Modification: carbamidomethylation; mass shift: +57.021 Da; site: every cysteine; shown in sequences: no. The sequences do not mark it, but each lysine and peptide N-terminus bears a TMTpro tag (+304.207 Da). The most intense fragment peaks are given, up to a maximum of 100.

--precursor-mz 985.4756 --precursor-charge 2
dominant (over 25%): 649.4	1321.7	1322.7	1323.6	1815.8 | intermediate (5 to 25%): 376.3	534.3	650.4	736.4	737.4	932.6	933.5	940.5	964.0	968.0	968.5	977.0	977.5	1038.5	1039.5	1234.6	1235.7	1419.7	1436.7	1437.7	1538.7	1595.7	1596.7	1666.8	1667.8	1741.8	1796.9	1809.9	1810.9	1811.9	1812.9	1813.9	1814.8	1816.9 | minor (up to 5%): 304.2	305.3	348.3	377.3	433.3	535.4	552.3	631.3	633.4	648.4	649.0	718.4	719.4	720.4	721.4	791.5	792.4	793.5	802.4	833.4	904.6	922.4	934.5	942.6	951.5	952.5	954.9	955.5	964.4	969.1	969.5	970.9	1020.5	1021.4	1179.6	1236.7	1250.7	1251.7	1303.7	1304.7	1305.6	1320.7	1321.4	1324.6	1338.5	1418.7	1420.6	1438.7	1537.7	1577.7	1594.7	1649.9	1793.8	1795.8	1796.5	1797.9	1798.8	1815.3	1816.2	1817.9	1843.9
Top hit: AGTDSPVSCASVTEER [99%]
Mods: only the fixed ones
Chemical formula: C73[13C]7H133N21[15N]2O32S
Error: -0.9 ppm
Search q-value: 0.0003
Protein's organism: Homo sapiens
Peaks accounted for: a1 348.3, b1 376.3, b1 isotope 377.3, y5 633.4, b4 649.4, b4 isotope 650.4, b5-H2O 718.4, b5-H2O isotope 719.4, y6 720.4, b5 736.4, y7 791.5, a7 904.6, b7 932.6, y8 951.5, y8 isotope 952.5, y9-H2O 1020.5, y9-H2O isotope 1021.4, y9 1038.5, b9 1179.6, y11 1234.6, b10 1250.7, y12-H2O 1303.7, y12-NH3 1304.7, y12-NH3 isotope 1305.6, b11-NH3 1320.7, y12 1321.7, y15 1594.7, b14-NH3 1649.9, b14 1666.8, b14 isotope 1667.8

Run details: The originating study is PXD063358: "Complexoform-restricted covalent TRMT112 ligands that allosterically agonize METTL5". In terms of species, the sample is from Homo sapiens. The sample: strain: Ramos; material: cells; extract: streptavidin enrichment of probe-labelled proteins (protein-directed ABPP); method: TMT multiplex, MS3, Orbitrap; multiplexed conditions: DMSO or competitors FWG-1A, FWG-1B, FWG-2A, FWG-2B (50 µM, 3 h) followed by alkyne probes FWG-3A, FWG-3B, FWG-4A, FWG-4B (10 µM, 1 h); fraction: 03. The peptides come from proteins digested with trypsin. Fragmentation was done with CID. The fragment scans are low resolution (about ±0.5 m/z).